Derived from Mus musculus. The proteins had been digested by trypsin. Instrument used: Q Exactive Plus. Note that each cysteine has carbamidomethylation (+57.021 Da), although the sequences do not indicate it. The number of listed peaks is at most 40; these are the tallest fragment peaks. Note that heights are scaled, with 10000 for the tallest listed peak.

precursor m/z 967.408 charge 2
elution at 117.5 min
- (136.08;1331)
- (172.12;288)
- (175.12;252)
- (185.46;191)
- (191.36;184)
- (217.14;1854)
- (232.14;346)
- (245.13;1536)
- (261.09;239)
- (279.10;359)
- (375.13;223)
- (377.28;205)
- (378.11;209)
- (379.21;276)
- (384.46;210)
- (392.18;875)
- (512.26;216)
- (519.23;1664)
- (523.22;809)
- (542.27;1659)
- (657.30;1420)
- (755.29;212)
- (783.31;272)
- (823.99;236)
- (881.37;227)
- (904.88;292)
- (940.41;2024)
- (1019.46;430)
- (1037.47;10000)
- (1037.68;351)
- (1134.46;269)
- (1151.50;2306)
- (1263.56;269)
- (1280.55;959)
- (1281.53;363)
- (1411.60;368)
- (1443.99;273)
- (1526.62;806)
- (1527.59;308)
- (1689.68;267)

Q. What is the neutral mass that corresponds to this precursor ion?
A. 1932.801 Da, where the mass equals 2 times (m/z − 1.00728).

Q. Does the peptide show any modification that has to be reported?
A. No, none to report.

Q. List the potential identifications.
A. MLYDMENPPADDYFGR
Conf.: 99%

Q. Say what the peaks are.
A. 1037.47 y9; 1151.50 y10; 940.41 y8; 217.14 a2; 519.23 y9++; 542.27 y4; 245.13 b2; 657.30 y5; 136.08 immonium Y; 1280.55 y11; 392.18 LYD internal; 523.22 b4; 1526.62 y13; 1019.46 y9-H2O; 1411.60 y12; 232.14 y2; 379.21 y3; 783.31 b6; 1689.68 y14; 175.12 y1; 261.09 ME internal; 375.13 MEN internal

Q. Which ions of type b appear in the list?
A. b2, b4 and b6.